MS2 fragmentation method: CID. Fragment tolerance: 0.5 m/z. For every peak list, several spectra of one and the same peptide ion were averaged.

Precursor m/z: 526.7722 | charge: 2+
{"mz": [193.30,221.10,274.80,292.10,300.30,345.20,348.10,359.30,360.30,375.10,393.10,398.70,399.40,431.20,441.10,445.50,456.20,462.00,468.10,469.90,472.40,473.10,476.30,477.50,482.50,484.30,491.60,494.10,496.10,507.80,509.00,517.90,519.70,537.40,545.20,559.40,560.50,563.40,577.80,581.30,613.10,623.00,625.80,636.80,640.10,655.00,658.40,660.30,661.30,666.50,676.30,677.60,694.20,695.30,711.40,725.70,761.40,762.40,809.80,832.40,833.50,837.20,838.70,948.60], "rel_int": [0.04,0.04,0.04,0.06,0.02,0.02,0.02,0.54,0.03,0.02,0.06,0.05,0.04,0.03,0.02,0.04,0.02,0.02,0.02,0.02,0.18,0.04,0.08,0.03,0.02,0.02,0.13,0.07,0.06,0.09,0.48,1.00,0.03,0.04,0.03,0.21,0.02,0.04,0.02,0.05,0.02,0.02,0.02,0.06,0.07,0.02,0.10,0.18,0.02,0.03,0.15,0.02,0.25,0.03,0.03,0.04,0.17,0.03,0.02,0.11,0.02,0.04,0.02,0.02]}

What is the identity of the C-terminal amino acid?
R = arginine.

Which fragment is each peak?
* 221.10 = b(2)
* 292.10 = b(3)
* 359.30 = y(3)
* 360.30 = y(3) iso1
* 375.10 = b(4)-H2O
* 393.10 = b(4)
* 472.40 = y(4)
* 476.30 = b(5)-H2O
* 494.10 = b(5)
* 517.90 = p-H2O²⁺
* 559.40 = y(5)
* 560.50 = y(5) iso1
* 581.30 = b(6)
* 660.30 = y(6)
* 661.30 = y(6) iso1
* 676.30 = b(7)-H2O
* 694.20 = b(7)
* 695.30 = b(7) iso1
* 761.40 = y(7)
* 762.40 = y(7) iso1
* 832.40 = y(8)
* 833.50 = y(8) iso1

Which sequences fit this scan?
GYATTSIPSR - 99%

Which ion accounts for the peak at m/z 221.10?
Ion: b(2). m/z: 221.10. Corresponds to the first 2 residues (GY), charge 1+.

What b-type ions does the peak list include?
b2, b3, b4, b5, b6 and b7.